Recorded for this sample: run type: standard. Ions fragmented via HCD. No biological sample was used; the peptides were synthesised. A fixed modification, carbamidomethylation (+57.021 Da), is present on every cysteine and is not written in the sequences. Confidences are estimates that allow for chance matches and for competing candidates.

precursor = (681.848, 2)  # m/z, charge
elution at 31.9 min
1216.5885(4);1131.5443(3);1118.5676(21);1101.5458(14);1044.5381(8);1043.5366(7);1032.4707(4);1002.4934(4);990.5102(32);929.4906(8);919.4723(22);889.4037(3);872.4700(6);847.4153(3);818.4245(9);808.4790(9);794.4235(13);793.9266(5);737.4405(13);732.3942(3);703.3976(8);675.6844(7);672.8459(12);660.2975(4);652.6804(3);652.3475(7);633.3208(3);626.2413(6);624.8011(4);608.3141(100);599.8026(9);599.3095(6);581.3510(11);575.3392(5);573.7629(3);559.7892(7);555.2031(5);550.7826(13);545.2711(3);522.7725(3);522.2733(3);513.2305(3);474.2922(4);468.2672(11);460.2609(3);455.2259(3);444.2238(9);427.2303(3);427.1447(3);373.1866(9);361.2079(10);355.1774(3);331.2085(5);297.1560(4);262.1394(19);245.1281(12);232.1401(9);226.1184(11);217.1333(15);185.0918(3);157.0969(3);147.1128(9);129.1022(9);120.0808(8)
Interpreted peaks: 608.3141 (y11++), 990.5102 (y9), 919.4723 (y8), 1118.5676 (y10), 262.1394 (y2), 217.1333 (a2), 550.7826 (y10-H2O++), 672.8459 (precursor-H2O++), 245.1281 (b2), 226.1184 (int(PQ)), 361.2079 (y3), 599.8026 (y11-NH3++), 373.1866 (b3), 444.2238 (b4), 818.4245 (y7), 129.1022 (y1-H2O), 147.1128 (y1), 120.0808 (imm. F), 703.3976 (y6), 559.7892 (y10++), 599.3095 (y11-H2O++), 575.3392 (y5), 1216.5885 (b11), 660.2975 (b6), 297.1560 (int(PQA)), 1002.4934 (b9), 474.2922 (y4), 889.4037 (b8), 355.1774 (b3-H2O), 545.2711 (b5), 513.2305 (int(PQATD))
Putative peptide: FPQATDQTLVDK (99%)
Bonds covered: 11 of 11 | Order taken from the database: none